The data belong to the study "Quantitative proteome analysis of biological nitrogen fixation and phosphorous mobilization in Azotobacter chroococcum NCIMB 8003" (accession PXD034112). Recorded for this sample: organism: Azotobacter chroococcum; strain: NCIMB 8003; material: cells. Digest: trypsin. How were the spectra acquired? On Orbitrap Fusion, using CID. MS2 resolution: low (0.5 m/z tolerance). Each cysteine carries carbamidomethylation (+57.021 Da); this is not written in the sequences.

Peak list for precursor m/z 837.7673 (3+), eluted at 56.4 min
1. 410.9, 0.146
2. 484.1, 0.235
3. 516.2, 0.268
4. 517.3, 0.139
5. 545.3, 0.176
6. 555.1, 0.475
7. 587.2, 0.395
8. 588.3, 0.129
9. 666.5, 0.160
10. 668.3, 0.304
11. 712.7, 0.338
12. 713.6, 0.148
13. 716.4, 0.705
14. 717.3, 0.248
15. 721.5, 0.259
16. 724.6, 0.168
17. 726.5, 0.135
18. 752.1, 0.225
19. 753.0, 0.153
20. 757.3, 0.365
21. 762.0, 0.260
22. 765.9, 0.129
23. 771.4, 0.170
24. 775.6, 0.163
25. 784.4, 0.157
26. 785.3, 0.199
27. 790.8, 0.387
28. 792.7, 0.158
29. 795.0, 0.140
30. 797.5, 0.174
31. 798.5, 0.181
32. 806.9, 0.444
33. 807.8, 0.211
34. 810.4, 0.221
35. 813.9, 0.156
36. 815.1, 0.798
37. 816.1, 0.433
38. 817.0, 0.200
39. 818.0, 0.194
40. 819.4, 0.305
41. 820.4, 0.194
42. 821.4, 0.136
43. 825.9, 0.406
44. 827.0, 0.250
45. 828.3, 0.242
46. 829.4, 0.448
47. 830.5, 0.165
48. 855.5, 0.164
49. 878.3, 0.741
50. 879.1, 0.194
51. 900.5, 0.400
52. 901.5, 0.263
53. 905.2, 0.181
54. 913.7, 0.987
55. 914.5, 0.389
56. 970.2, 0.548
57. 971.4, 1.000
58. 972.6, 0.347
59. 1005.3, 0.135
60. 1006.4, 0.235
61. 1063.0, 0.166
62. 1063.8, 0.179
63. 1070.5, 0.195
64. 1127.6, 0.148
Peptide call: EEQDALAAASQQKAVAAIEAGHFR
Estimated probability: 99%
Formula: C107H171N33O37 | Explained intensity: 46% | Neutral mass: 2510.280 Da | Residues the ladder does not order: E1-Q3, D4-A5, A9-A14, G21-R24
Interpreted peaks: 516.2 [y4], 587.2 [y5], 716.4 [y6], 829.4 [y7], 900.5 [y8], 971.4 [y9], 1070.5 [y10], 878.3 [y17^2], 913.7 [y18^2], 970.2 [y19^2], 1063.0 [y21^2], 757.3 [b7], 828.3 [b8], 721.5 [b14^2], 484.1 [b4-H2O], 810.4 [b8-H2O], 762.0 [b15-H2O^2], 797.5 [b16-H2O^2], 588.3 [y5 isotope], 717.3 [y6 isotope], 830.5 [y7 isotope], 901.5 [y8 isotope]